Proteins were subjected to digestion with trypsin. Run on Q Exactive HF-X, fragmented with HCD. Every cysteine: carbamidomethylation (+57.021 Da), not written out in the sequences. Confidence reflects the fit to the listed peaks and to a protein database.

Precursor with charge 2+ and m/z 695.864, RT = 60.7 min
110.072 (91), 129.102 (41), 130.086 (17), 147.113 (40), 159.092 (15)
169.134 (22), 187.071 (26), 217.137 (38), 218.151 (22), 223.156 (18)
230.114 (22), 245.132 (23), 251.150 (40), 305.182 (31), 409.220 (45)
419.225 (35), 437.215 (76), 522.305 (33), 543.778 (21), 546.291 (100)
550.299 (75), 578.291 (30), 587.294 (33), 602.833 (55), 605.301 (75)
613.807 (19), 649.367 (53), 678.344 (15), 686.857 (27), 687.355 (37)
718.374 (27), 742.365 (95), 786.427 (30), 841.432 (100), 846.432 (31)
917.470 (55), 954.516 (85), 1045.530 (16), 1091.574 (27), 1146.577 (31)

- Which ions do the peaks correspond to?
    147.11 y1 +K
  218.15 y2 +A
  305.18 y3 +S
  419.23 y4 +N
  605.30 y5 +W
  742.37 y6 +H
  841.43 y7 +V
  954.52 y8 +L
  1091.57 y9 +H
  546.29 y9++
  602.83 y10++ +L
  187.07 b2 +GE
  437.22 b4 +LH
  550.30 b5 +L
  649.37 b6 +V
  786.43 b7 +H
  543.78 b9++ +WN
  587.29 b10++ +S
  129.10 y1-H2O
  130.09 y1-NH3
  578.29 b10-H2O++
  613.81 b11-H2O++
  409.22 a4
  522.31 a5
  686.86 p-H2O++
  687.36 p-NH3++
  223.16 int(LH-CO)
  251.15 int(LH)
  110.07 immonium H
  159.09 immonium W

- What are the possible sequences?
  1) GELHLVHWNSAK | 0.99

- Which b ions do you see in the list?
  b2, b4, b5, b6, b7, b9 and b10.

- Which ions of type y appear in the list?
  y1, y2, y3, y4, y5, y6, y7, y8, y9 and y10.

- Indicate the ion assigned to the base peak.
  At m/z 546.291 the ion is y9++, which denotes the last 9 residues (HLVHWNSAK), charge 2+.